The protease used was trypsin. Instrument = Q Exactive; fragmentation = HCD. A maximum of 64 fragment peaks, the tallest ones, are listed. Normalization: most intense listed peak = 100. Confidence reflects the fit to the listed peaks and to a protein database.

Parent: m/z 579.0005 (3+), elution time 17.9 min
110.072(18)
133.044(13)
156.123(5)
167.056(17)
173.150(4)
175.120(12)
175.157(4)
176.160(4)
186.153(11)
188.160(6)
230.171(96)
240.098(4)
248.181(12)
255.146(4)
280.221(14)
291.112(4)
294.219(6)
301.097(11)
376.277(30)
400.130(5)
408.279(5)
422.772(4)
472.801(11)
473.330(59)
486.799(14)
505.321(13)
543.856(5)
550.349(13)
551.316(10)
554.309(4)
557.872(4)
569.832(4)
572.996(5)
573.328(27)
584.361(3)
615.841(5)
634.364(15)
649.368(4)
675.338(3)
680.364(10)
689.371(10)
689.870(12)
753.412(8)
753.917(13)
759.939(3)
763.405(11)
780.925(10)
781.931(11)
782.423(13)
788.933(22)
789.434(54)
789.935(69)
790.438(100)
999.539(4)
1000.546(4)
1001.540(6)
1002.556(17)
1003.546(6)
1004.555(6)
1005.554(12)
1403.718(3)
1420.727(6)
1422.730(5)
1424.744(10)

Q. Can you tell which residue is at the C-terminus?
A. Lysine, symbol K.

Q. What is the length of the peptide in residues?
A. Residues: 8.

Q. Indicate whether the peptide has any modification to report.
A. Yes. Modification entry: a TMT 6/10/11-plex tag on the N-terminus, a TMT 6/10/11-plex tag on K1 and a TMT 6/10/11-plex tag on K8.

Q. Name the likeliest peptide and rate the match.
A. (tmt)-K(tmt)QQEEEEK(tmt) (0.95)

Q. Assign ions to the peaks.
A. whole tag (230.171) | y1 (376.277) | parent-NH3^3 (573.328) | y3 (634.364) | b4^2 (486.799) | y2 (505.321) | y4 (763.405) | b7^2 (680.364) | b5^2 (551.316) | b1^2 (294.219) | b6^2 (615.841) | parent-H2O^3 (572.996)

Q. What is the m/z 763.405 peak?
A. m/z 763.405: y4, the last 4 residues (EEEK), charge 1+.